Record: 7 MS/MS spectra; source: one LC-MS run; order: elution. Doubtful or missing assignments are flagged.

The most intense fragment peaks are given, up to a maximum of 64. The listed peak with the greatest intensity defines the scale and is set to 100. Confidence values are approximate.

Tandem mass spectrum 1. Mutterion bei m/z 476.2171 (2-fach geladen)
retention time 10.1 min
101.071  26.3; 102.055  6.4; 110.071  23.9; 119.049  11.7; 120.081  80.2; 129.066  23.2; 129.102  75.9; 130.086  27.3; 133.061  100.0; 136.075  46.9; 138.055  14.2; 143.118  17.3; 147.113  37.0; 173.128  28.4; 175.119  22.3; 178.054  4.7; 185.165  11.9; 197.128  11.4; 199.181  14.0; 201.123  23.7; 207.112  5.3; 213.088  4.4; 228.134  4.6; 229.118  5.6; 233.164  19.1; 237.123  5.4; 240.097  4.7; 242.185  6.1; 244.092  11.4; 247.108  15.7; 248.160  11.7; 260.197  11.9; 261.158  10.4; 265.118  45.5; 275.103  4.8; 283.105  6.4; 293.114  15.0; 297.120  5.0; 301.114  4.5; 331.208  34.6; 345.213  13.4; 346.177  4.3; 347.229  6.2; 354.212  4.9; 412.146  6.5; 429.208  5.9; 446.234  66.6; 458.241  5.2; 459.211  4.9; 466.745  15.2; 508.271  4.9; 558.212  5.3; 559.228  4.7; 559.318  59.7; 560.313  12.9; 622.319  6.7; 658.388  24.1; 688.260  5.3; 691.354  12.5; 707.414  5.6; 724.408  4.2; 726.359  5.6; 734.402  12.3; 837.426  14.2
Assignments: -
Peptide call: no peptide assigned

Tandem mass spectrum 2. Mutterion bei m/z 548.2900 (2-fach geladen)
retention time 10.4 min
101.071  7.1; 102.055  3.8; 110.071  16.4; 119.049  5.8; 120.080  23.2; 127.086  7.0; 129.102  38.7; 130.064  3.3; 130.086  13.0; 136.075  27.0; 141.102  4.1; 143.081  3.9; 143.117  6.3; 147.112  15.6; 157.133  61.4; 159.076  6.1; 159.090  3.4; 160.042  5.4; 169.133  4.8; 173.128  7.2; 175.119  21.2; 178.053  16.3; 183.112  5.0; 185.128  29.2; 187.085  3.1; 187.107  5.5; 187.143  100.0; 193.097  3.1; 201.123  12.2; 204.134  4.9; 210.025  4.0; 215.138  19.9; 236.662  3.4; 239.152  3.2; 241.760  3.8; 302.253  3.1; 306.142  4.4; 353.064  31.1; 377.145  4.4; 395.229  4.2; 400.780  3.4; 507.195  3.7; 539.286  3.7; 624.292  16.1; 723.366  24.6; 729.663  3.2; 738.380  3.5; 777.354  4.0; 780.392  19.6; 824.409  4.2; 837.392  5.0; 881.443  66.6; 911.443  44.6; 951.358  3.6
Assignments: y1 +K 147.11, y3 +FT 395.23, y5 +ND 624.29, y6 +V 723.37, y7 +T 824.41, y8 +S 911.44, b2 +AL 185.13, y1-H2O 129.10, y1-NH3 130.09, a2 157.13, precursor-H2O^2 539.29, int NDF 377.15, Imm-F 120.08
Peptide call: ALSTVNDFTK
Certainty: medium

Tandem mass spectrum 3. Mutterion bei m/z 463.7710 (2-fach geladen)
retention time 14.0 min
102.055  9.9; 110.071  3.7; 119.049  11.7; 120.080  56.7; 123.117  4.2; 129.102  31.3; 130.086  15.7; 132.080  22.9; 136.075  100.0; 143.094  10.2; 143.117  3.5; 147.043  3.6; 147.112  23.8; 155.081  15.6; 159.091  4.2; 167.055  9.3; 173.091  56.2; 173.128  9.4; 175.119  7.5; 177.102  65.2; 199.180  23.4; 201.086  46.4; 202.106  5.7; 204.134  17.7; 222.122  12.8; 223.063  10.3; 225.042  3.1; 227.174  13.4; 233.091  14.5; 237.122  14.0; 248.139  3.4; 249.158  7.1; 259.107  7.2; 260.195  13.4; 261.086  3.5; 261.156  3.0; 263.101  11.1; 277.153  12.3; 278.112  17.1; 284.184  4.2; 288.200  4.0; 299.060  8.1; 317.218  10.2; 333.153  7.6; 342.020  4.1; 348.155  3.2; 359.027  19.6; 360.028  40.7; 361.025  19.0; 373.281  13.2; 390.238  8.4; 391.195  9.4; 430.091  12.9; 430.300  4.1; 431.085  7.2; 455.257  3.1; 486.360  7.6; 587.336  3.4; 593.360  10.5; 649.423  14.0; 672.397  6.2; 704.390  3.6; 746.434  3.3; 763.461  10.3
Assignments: y1 +K 147.11, y2 +L 260.20, y3 +L 373.28, y4 +L 486.36, y5 +Y 649.42, y6 +N 763.46, b2 +YN 278.11, y1-H2O 129.10, y1-NH3 130.09, y6-NH3 746.43, b2-NH3 261.09, precursor-NH3^2 455.26, int YLL 390.24, int NYL 391.20, Imm-Y 136.08
Peptide call: YNYLLLK
Certainty: fairly high

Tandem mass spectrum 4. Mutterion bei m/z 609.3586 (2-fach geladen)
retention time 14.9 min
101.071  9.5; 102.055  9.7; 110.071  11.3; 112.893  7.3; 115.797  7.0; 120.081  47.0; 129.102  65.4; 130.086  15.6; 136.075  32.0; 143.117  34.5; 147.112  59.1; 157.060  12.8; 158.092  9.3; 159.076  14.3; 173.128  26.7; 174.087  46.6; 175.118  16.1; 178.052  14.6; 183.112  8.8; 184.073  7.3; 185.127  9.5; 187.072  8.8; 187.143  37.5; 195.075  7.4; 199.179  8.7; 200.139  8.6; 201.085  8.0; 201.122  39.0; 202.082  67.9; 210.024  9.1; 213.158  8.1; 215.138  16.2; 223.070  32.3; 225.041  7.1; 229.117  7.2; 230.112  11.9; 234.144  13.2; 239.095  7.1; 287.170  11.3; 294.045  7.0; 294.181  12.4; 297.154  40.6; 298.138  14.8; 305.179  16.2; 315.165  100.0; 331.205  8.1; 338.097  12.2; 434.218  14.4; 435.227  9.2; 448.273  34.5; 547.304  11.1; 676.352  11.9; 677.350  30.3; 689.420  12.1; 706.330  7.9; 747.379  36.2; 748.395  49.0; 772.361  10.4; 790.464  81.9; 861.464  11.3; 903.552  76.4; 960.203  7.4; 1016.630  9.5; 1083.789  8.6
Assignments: y1 +K 147.11, y4 +TTV 448.27, y6 +QL 689.42, y7 +T 790.46, y8 +I 903.55, y9 +L 1016.63, b2 +NS 202.08, b3 +L 315.17, y1-H2O 129.10, y1-NH3 130.09, b2-H2O 184.07, b3-H2O 297.15, b3-NH3 298.14, a2 174.09, a3 287.17, int SL-CO 173.13, int SL-H2O 183.11, int IT-CO 187.14, int SL 201.12, int IT 215.14, int TQ 230.11, Imm-Q 101.07
Peptide call: NSLITQLTTVK
Certainty: fairly high

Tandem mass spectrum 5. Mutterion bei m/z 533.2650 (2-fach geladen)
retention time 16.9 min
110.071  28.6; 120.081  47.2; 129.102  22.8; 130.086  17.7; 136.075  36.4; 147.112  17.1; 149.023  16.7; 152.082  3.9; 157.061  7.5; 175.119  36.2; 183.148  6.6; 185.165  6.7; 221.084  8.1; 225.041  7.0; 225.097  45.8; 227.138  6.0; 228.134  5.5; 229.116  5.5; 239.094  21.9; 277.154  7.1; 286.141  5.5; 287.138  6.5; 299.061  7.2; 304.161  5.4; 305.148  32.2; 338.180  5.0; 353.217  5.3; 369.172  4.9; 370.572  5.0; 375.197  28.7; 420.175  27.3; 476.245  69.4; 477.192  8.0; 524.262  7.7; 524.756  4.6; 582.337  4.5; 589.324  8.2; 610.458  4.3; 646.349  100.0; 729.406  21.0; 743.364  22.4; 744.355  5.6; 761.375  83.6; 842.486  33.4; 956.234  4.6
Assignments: -
Peptide call: no peptide assigned

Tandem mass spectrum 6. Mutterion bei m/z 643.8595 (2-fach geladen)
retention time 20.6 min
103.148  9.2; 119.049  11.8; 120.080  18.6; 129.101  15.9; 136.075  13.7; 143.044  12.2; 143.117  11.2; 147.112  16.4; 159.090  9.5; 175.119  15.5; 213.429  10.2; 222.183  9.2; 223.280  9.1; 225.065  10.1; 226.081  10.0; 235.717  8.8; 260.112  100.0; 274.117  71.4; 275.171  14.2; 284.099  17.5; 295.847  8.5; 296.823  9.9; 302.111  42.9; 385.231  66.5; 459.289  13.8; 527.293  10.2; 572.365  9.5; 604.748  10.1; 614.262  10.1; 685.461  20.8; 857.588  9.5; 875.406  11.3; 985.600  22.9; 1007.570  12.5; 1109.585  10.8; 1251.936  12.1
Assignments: y1 +K 147.11, y2 +Q 275.17, y4 +AI 459.29, y6 +LL 685.46, y9 +NSV 985.60, b2 +DW 302.11, y1-H2O 129.10, b2-H2O 284.10, a2 274.12, Imm-W 159.09
Peptide call: DWNSVLLAIQK
Certainty: fairly high

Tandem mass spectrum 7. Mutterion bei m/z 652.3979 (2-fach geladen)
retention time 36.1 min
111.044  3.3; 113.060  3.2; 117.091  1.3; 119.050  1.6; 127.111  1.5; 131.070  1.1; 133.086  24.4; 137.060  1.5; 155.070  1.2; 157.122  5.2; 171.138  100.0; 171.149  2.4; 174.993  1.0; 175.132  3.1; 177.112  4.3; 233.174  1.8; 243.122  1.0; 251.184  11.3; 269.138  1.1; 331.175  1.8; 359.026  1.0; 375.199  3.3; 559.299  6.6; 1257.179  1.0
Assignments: -
Peptide call: no peptide assigned

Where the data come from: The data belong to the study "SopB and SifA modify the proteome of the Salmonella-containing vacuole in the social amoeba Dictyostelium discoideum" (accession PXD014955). Organisms in this study: Dictyostelium discoideum and Salmonella enterica subsp. enterica serovar Typhimurium str. 14028S. Experimental condition: fraction: gel slice 2. Cleavage enzyme: trypsin. Run on Q Exactive, fragmented with HCD.